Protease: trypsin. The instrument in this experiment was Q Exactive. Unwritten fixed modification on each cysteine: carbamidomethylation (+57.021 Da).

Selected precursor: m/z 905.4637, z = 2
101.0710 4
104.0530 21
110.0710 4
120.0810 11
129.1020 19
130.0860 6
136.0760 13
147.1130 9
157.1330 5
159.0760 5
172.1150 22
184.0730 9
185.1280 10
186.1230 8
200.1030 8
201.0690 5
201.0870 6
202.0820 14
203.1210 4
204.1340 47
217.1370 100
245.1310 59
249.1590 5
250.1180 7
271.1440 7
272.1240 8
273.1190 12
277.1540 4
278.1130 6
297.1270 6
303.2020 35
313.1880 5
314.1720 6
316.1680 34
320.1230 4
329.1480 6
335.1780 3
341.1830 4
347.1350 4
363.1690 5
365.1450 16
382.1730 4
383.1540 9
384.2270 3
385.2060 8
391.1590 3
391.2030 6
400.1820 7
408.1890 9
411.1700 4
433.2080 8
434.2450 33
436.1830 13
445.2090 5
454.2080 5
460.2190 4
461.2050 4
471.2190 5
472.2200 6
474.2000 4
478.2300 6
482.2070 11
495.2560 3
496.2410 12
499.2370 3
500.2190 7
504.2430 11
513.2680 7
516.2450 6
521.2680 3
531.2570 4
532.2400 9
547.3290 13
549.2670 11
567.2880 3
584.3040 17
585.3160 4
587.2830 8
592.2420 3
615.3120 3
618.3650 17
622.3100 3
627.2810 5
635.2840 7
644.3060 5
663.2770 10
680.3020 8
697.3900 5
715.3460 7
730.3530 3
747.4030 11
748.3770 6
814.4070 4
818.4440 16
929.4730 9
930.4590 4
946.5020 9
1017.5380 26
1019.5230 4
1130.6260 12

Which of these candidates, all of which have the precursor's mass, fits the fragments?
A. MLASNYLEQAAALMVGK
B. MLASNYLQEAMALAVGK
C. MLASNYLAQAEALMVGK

C: MLASNYLAQAEALMVGK. The b and y ions that match come to 11 for A, 8 for B and 14 for C.

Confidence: very high
Fragment matches: 217.1370 [a2]; 245.1310 [b2]; 204.1340 [y2]; 303.2020 [y3]; 316.1680 [b3]; 434.2450 [y4]; 1017.5380 [y10]; 104.0530 [imm. M]; 129.1020 [y1-H2O]; 618.3650 [y6]; 818.4440 [y8]; 365.1450 [internal SNY]; 202.0820 [internal SN]; 547.3290 [y5]; 136.0760 [imm. Y]; 436.1830 [internal ASNY]; 273.1190 [internal ASN]; 1130.6260 [y11]; 747.4030 [y7]; 663.2770 [b6-NH3]; 185.1280 [internal LA]; 929.4730 [y9-NH3]; 946.5020 [y9]; 147.1130 [y1]; 184.0730 [internal SN-H2O]; 272.1240 [internal AEA]; 186.1230 [y2-H2O]; 385.2060 [internal AEAL]; 200.1030 [internal AQ]; 680.3020 [b6]; 400.1820 [internal AQAE]; 500.2190 [b5-NH3]; 250.1180 [internal NY-CO]; 314.1720 [internal EAL]; 201.0870 [internal AE]; 478.2300 [internal SNYL]; 278.1130 [internal NY]; 130.0860 [y1-NH3]; 329.1480 [internal QAE]; 159.0760 [internal AS]; 157.1330 [internal LA-CO]; 313.1880 [internal LAQ]; 445.2090 [internal EALM]; 249.1590 [internal YL-CO]; 347.1350 [internal SNY-H2O]; 277.1540 [internal YL]; 101.0710 [imm. Q]; 384.2270 [internal LAQA]; 499.2370 [b5-H2O]